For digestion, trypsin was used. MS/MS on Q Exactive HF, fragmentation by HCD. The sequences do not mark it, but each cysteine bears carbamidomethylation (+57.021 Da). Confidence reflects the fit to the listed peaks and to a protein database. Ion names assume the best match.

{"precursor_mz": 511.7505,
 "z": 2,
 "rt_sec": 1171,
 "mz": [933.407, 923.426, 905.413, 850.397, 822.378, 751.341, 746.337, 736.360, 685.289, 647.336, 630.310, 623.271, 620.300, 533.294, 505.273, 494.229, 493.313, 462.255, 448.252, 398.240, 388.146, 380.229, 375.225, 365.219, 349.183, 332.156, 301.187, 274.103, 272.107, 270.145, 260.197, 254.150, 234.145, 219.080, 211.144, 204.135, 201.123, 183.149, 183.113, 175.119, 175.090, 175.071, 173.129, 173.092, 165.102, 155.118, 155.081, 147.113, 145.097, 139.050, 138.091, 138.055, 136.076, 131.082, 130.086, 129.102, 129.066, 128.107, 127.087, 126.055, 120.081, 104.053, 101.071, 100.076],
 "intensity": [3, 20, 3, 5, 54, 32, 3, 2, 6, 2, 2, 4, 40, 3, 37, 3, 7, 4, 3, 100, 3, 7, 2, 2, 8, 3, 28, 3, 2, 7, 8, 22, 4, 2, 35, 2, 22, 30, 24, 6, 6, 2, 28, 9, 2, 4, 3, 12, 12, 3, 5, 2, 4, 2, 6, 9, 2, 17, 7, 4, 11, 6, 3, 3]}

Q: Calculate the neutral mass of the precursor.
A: 1021.486 Da [(m/z − 1.00728) × 2].

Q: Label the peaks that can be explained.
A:
- y8, 822.378
- y6, 620.300
- y5, 505.273
- y7, 751.341
- a2, 173.129
- b2-H2O, 183.113
- b2, 201.123
- b3-H2O, 254.150
- y9, 923.426
- y3, 349.183
- y1, 175.119
- M immonium, 104.053
- y3-NH3, 332.156
- y9-H2O, 905.413
- y4, 448.252
- internal SS, 175.071

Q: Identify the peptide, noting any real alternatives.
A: VTAMDGVSSR
Est. probability: 99%
Likely co-fragmented peptide: ATNLEMESK, 2+, precursor 511.74. Ions: y1 147.113, b2 173.092, y2 234.145, y4 494.229, y5 623.271, y6 736.360, y7 850.397